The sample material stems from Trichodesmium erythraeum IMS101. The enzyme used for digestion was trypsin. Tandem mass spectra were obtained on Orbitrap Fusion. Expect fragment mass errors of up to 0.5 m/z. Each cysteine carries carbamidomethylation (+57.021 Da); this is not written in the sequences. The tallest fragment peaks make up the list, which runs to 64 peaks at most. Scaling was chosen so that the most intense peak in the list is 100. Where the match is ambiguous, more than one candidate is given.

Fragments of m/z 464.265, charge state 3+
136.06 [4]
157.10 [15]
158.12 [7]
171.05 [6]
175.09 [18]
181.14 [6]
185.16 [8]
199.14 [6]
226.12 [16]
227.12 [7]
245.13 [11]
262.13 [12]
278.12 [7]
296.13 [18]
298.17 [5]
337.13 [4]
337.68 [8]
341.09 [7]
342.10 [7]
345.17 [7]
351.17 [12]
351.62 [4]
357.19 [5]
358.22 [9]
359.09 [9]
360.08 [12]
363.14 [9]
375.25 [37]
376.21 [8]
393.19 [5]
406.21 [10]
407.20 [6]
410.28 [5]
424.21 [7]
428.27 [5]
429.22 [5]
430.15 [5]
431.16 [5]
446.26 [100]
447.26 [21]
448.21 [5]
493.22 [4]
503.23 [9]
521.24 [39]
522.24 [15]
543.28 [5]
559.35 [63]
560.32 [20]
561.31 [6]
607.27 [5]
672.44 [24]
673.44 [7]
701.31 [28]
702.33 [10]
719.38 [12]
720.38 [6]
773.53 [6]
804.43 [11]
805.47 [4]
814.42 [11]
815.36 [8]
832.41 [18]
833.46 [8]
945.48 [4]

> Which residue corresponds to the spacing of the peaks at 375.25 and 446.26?
Gap of 71.01 observed, consistent with residue mass 71.04 for alanine (A).

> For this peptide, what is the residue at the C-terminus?
Arginine [R].

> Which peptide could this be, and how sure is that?
ASHPQPTLLALSR [secure, 99%]

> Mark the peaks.
157.10 [y1-H2O], 175.09 [y1], 245.13 [y2-NH3], 262.13 [y2], 278.12 [b3-H2O], 296.13 [b3], 351.17 [b7-H2O(2+)], 357.19 [y3-H2O], 358.22 [y3-NH3], 360.08 [b7(2+)], 375.25 [y3], 376.21 [y3 13C], 393.19 [b4], 428.27 [y4-H2O], 446.26 [y4], 447.26 [y4 13C], 493.22 [a5], 503.23 [b5-H2O], 521.24 [b5], 522.24 [b5 13C], 559.35 [y5], 560.32 [y5 13C], 672.44 [y6], 673.44 [y6 13C], 701.31 [b7-H2O], 702.33 [b7-H2O 13C], 719.38 [b7], 720.38 [b7 13C], 773.53 [y7], 814.42 [b8-H2O], 832.41 [b8], 833.46 [b8 13C], 945.48 [b9]

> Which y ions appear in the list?
y1, y2, y3, y4, y5, y6 and y7.

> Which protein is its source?
Transketolase (Tery_0450, Q119B5), residues 518 to 530.